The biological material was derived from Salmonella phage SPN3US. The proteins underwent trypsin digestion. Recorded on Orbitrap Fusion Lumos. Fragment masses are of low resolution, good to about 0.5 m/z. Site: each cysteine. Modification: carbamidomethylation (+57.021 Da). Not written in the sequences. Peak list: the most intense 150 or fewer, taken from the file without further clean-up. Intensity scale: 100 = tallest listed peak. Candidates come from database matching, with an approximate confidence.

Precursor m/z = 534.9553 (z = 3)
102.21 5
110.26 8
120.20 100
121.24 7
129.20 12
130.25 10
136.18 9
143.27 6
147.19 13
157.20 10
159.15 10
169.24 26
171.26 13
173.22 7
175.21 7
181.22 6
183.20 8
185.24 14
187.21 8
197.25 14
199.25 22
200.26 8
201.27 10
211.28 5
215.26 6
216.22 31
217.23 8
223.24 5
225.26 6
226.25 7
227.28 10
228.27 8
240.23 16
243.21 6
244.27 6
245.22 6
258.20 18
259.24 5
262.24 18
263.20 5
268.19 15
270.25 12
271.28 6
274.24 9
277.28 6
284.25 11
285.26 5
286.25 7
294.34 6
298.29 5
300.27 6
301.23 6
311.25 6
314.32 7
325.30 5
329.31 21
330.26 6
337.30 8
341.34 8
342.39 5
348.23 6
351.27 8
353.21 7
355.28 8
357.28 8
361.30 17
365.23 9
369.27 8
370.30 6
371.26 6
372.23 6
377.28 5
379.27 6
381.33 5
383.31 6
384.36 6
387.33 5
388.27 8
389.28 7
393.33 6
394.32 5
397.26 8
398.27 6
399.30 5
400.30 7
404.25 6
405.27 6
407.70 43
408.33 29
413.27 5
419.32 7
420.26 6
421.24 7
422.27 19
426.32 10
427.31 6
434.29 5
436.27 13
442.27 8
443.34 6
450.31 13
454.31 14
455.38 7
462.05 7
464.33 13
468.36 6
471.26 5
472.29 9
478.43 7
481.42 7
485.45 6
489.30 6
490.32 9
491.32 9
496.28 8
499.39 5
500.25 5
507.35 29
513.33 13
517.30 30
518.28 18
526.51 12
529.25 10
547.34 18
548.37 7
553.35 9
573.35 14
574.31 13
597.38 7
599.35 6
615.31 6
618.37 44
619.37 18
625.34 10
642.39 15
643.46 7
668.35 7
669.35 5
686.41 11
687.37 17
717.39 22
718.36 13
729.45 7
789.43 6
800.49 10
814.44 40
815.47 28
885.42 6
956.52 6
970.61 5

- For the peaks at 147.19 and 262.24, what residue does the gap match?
  That is a gap of 115.05, so it matches aspartate (D) (residue mass 115.03).

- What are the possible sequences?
  TNILAEFPVAWVDK
Certainty: 99%
Also possible: none in contention

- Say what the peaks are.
  m/z 120.20: imm F
m/z 129.20: y1-H2O
m/z 147.19: y1
m/z 159.15: imm W
m/z 216.22: b2
m/z 262.24: y2
m/z 329.31: b3
m/z 361.30: y3
m/z 407.70: y7²⁺
m/z 442.27: b4
m/z 513.33: b5
m/z 547.34: y4
m/z 548.37: y4 isotope
m/z 618.37: y5
m/z 619.37: y5 isotope
m/z 625.34: b6-NH3
m/z 642.39: b6
m/z 643.46: b6 isotope
m/z 717.39: y6
m/z 718.36: y6 isotope
m/z 789.43: b7
m/z 814.44: y7